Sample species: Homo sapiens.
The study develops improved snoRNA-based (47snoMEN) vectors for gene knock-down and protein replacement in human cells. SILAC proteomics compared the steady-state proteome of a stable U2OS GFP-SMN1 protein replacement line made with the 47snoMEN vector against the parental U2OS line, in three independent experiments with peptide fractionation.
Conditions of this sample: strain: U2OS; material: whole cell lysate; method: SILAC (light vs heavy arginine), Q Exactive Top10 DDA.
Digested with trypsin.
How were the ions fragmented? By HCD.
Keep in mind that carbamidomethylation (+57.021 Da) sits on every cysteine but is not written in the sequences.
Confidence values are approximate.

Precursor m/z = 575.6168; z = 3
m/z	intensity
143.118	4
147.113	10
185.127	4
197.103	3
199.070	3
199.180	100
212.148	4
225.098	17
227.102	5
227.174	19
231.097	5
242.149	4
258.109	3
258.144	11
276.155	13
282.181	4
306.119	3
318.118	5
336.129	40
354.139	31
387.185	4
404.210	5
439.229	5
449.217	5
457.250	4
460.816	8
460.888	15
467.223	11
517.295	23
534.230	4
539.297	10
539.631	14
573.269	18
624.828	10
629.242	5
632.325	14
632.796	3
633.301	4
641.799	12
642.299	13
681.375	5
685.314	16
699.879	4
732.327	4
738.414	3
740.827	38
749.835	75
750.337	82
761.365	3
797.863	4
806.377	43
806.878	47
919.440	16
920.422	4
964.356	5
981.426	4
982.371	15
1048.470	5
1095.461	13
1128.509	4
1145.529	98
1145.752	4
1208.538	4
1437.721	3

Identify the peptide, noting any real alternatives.
- LIQ[Deamidated]SHPESAEDLQEK | 99%

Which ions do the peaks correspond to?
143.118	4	unknown
147.113	10	y1
185.127	4	unknown
197.103	3	SH-CO internal
199.070	3	unknown
199.180	100	a2
212.148	4	unknown
225.098	17	SH internal
227.102	5	PE internal
227.174	19	b2
231.097	5	unknown
242.149	4	LQ internal
258.109	3	QE internal
258.144	11	y2-H2O
276.155	13	y2
282.181	4	unknown
306.119	3	unknown
318.118	5	unknown
336.129	40	Q[Deamidated]SH-H2O internal
354.139	31	Q[Deamidated]SH internal
387.185	4	y3-NH3
404.210	5	y3
439.229	5	unknown
449.217	5	unknown
457.250	4	unknown
460.816	8	unknown
460.888	15	unknown
467.223	11	IQ[Deamidated]SH internal
517.295	23	y4
534.230	4	unknown
539.297	10	unknown
539.631	14	unknown
573.269	18	y10++
624.828	10	unknown
629.242	5	PESAED internal
632.325	14	y5
632.796	3	y11-H2O++
633.301	4	y11-H2O++ isotope
641.799	12	y11++
642.299	13	y11++ isotope
681.375	5	unknown
685.314	16	y12++
699.879	4	unknown
732.327	4	unknown
738.414	3	unknown
740.827	38	y13-H2O++
749.835	75	y13++
750.337	82	y13++ isotope
761.365	3	y6
797.863	4	y14-NH3++
806.377	43	y14++
806.878	47	y14++ isotope
919.440	16	y8
920.422	4	unknown
964.356	5	unknown
981.426	4	unknown
982.371	15	unknown
1048.470	5	y9
1095.461	13	unknown
1128.509	4	y10-NH3
1145.529	98	y10
1145.752	4	unknown
1208.538	4	b11
1437.721	3	unknown

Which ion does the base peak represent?
That's a2 at m/z 199.180, in other words the first 2 residues (LI), charge 1+, minus CO.